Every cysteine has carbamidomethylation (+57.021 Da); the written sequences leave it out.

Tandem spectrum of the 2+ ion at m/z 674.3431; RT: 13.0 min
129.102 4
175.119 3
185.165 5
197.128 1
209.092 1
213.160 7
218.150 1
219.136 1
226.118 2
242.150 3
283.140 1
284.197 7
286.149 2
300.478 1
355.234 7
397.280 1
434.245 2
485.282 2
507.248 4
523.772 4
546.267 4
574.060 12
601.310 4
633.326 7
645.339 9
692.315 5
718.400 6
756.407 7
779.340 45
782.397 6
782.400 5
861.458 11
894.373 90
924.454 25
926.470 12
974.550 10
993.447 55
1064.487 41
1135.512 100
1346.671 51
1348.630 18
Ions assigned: y1 +R at 175.119, y6 at 692.315, y7 +S at 779.340, y8 +D at 894.373, y9 +V at 993.447, y10 +A at 1064.487, y11 +A at 1135.512, b2 +LV at 213.160, b3 +A at 284.197, b4 +A at 355.234, y2-17 at 286.149, a2 at 185.165, int VAA at 242.150
Best match: LVAAVDSSCAAQR
Posterior probability: 0.90
Theoretical neutral mass: 1346.6612 Da; Explained intensity: 64%; Bond coverage: 7 of 12; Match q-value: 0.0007; Observed mass: 1346.672 Da

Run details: The sample was sourced from Chlamydomonas reinhardtii. Protease used: trypsin. The experiment used Q Exactive HF as its mass spectrometer.